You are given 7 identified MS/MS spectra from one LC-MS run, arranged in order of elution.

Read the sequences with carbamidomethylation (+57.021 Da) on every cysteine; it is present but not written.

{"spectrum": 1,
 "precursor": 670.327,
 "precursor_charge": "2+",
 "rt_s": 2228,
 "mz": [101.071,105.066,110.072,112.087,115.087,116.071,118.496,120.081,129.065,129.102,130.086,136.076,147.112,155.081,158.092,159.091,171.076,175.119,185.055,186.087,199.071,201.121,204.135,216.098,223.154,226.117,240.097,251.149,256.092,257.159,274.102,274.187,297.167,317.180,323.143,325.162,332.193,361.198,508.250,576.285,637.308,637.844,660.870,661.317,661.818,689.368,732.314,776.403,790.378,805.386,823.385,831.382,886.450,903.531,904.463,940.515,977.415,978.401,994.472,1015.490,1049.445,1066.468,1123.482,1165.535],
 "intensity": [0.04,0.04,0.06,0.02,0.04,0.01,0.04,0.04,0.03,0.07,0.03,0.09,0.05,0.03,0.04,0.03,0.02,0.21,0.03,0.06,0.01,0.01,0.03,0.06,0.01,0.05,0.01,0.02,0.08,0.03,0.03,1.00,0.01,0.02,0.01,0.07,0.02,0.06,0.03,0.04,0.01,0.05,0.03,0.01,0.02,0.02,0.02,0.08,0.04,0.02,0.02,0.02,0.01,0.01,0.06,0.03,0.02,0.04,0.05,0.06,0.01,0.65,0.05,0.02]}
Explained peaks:
101.07 imm Q
112.09 imm R-NH3
158.09 y1-NH3
159.09 imm W
175.12 y1
216.10 int QS
226.12 int PQ
257.16 y2-NH3
274.19 y2
297.17 a3
325.16 b3
508.25 y8²⁺
637.31 b6
661.32 precursor-H2O²⁺
661.82 precursor-NH3²⁺
790.38 y6
823.39 b7
1015.49 y8
1049.45 b9-NH3
1066.47 b9
1165.54 b10
Candidates:
#1 [-17.0265]-QGRPQSWQDVR (very high)
Mods: cyclisation to pyroglutamate on the N-terminus
Backbone bonds with an ion: 6 of 10
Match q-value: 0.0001
Species: Homo sapiens
Order not fixed by the main ion series: Q1-R3, P4-Q5, Q8-D9

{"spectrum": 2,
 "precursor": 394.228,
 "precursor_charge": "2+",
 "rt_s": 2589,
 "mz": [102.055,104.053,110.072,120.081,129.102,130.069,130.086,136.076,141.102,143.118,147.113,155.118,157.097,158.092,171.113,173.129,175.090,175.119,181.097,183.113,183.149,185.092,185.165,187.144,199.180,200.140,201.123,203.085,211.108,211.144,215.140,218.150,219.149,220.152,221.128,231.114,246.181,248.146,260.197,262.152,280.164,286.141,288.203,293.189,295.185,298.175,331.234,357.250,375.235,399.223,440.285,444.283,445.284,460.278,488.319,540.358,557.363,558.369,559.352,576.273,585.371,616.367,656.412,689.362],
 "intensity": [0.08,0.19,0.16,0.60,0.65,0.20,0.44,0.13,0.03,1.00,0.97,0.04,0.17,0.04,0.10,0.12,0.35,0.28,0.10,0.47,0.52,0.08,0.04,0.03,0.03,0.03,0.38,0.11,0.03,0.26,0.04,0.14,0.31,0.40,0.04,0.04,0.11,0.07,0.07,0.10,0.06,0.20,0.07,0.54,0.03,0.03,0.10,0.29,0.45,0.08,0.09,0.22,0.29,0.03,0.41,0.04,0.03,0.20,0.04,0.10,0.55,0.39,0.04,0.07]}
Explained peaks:
104.05 imm M
158.09 y1-NH3
175.09 a2
175.12 y1
203.09 b2
262.15 y2
293.19 y5²⁺
375.24 y3
488.32 y4
585.37 y5
656.41 y6
Candidates:
#1 MAPLLSR (very high)
Mods: none
Backbone bonds with an ion: 6 of 6
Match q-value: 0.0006
Species: Homo sapiens
Order not fixed by the main ion series: none

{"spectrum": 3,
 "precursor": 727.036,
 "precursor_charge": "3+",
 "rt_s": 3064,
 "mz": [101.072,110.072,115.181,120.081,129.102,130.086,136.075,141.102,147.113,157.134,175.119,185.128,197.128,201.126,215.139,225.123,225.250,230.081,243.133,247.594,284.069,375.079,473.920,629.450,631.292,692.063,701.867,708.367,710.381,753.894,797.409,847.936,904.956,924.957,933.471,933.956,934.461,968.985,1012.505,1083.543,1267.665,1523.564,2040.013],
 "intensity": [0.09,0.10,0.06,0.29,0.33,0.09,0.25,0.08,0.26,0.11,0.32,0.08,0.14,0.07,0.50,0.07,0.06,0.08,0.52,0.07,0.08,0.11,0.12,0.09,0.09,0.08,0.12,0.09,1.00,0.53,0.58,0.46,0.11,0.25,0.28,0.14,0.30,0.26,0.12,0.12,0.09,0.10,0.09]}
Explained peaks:
101.07 imm Q
157.13 int LA-CO
175.12 y1
185.13 int LA
215.14 a2
225.12 b2-H2O
243.13 b2
701.87 y13-NH3²⁺
710.38 y13²⁺
753.89 y14²⁺
797.41 y15²⁺
847.94 y16²⁺
904.96 y17²⁺
924.96 y18-NH3²⁺
933.47 y18²⁺
968.99 y19²⁺
Candidates:
#1 ELAGNTSSPPLSPGRPSPMQR (high)
Mods: none
Backbone bonds with an ion: 8 of 20
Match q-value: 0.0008
Species: Homo sapiens
Order not fixed by the main ion series: E1-L2, P9-Q20

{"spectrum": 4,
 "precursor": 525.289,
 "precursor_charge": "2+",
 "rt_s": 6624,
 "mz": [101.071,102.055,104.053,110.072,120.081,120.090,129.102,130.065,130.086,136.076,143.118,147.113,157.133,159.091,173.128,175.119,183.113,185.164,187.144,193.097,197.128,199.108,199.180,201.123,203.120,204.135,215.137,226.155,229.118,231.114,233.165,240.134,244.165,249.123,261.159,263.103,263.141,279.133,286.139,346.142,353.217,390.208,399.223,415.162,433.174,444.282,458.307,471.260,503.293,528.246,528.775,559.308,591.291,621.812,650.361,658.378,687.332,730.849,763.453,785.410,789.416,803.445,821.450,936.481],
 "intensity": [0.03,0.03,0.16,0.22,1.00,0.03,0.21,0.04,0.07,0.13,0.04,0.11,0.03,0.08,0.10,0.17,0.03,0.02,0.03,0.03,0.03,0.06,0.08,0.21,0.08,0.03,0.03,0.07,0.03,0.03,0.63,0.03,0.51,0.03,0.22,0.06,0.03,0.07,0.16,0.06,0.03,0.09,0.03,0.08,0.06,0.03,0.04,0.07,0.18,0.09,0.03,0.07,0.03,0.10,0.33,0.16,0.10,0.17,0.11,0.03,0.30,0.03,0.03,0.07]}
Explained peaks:
104.05 imm M
120.08 imm F
129.10 y1-H2O
130.09 y1-NH3
147.11 y1
173.13 int SI-CO
183.11 int SI-H2O
201.12 int SI
203.12 int MV-CO
226.16 y2-H2O
231.11 int MV
233.17 a2
244.17 y2
261.16 b2
346.14 int MVD
433.17 int MVDS
444.28 y4
559.31 y5
658.38 y6
789.42 y7
936.48 y8
Candidates:
#1 LFMVDSIPK (very high)
Mods: none
Backbone bonds with an ion: 7 of 8
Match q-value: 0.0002
Species: Homo sapiens
Order not fixed by the main ion series: S6-I7

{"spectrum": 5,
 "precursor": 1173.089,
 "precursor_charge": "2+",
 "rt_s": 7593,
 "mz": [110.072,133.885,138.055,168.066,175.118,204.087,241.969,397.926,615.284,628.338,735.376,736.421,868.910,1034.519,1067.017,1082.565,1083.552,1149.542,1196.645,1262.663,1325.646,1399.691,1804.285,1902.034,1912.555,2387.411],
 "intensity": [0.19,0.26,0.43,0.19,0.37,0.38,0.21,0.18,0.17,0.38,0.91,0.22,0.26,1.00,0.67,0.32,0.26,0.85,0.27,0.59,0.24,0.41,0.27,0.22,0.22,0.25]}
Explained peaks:
110.07 imm H
175.12 y1
735.38 y6
868.91 y15²⁺
1034.52 y9
1067.02 y19²⁺
1083.55 b10
1149.54 y10
1196.65 b11
1399.69 y12
Candidates:
#1 VLGPELSSYHLDGLEPATQYR (high)
Mods: none
Backbone bonds with an ion: 8 of 20
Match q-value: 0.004
Species: Homo sapiens
Order not fixed by the main ion series: V1-L2, G3-L6, S7-Y9, G13-E15, P16-Y20

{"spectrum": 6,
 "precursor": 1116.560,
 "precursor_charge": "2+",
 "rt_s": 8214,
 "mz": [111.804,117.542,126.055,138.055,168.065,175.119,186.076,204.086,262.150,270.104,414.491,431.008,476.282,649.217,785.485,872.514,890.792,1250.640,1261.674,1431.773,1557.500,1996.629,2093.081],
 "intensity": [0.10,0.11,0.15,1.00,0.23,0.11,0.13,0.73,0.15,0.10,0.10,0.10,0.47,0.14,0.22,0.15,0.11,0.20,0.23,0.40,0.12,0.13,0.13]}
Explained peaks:
175.12 y1
262.15 y2
476.28 y4
785.49 y7
872.51 y8
1261.67 y11
1431.77 y13
Candidates:
#1 AVNTNGDEGLELM[+15.9949]SPIVTISR (high)
Mods: oxidation on M13
Backbone bonds with an ion: 7 of 20
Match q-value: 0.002
Species: Homo sapiens
Order not fixed by the main ion series: A1-E8, G9-L10, E11-M13, P15-V17, T18-I19

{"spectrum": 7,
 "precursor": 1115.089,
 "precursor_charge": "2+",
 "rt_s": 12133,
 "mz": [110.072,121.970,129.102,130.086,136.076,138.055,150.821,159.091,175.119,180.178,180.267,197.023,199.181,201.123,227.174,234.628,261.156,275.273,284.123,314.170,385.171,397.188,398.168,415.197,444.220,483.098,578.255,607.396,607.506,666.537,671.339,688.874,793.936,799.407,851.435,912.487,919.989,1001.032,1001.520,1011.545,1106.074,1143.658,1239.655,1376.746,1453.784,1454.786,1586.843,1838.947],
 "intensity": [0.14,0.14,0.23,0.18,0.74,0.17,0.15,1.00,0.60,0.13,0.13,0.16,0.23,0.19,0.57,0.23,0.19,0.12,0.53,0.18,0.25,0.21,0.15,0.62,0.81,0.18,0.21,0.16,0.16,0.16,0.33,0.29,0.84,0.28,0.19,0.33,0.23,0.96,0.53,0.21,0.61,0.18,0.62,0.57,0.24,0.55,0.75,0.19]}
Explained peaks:
110.07 imm H
159.09 imm W
175.12 y1
201.12 a2
397.19 b3-H2O
398.17 int QPGD
415.20 b3
444.22 y4
671.34 y6
688.87 y12²⁺
793.94 y14²⁺
799.41 y7
851.44 y15²⁺
912.49 y8
1001.03 y17²⁺
1011.55 y9
1106.07 precursor-H2O²⁺
1239.66 y11
1376.75 y12
1586.84 y14
Candidates:
#1 EVWLDPLHDLVLQVQPGDR (very high)
Mods: none
Backbone bonds with an ion: 12 of 18
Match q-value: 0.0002
Species: Homo sapiens
Order not fixed by the main ion series: E1-V2, P6-L7, D9-L10, V14-Q15, P16-D18

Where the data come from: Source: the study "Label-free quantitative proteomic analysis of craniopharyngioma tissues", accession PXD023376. Organism of origin: Homo sapiens. Frozen tumor tissue digested with trypsin; label-free nanoLC-MS/MS on Ultimate 3000 RSLC with EASY-Spray C18 50 cm column coupled to Q Exactive Plus, data-dependent top-15 HCD acquisition. The protein sample was treated with trypsin for digestion. Fragmentation by HCD; spectra measured on Q Exactive Plus.